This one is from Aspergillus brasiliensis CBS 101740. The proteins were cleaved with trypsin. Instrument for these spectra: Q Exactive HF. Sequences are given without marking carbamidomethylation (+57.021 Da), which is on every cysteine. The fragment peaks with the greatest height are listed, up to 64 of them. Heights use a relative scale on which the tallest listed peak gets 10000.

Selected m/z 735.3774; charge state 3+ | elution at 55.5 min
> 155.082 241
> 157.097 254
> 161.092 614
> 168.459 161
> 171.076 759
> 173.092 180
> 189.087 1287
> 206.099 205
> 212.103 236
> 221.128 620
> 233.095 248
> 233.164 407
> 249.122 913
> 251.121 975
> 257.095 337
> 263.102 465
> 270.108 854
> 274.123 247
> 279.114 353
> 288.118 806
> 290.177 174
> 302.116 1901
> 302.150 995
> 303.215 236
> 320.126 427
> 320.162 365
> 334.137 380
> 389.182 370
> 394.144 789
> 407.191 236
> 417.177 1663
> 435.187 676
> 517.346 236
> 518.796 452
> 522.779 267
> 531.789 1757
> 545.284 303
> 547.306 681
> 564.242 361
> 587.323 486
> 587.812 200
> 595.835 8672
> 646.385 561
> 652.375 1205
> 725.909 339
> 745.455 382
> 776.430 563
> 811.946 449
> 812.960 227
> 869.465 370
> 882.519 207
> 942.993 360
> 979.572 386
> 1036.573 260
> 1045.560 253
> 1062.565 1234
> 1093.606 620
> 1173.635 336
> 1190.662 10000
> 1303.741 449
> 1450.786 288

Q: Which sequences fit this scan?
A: STMFDATFIPGGPHVETLRK
Certainty: 99%
Other contenders: none in contention

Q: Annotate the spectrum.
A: 155.082 internal PG | 161.092 a2 | 171.076 b2-H2O | 173.092 internal AT | 189.087 b2 | 212.103 internal PGG | 221.128 internal TF-CO | 233.095 internal TM | 249.122 internal TF | 251.121 internal MF-CO | 263.102 internal FD | 270.108 internal DAT-H2O | 279.114 internal MF | 288.118 internal DAT | 302.116 b3-H2O | 303.215 y2 | 320.126 b3 | 334.137 internal FDA | 394.144 internal MFD | 435.187 internal FDAT | 517.346 y4 | 518.796 y9^2+ | 545.284 internal PGGPHV | 547.306 y10^2+ | 587.323 y11-NH3^2+ | 595.835 y11^2+ | 646.385 y5 | 652.375 y12^2+ | 725.909 y13^2+ | 745.455 y6 | 776.430 y14^2+ | 811.946 y15^2+ | 869.465 y16^2+ | 882.519 y7 | 942.993 y17^2+ | 979.572 y8 | 1036.573 y9 | 1093.606 y10 | 1173.635 y11-NH3 | 1190.662 y11 | 1303.741 y12

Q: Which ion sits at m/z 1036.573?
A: m/z 1036.573 is y9: the last 9 residues (GPHVETLRK), charge 1+.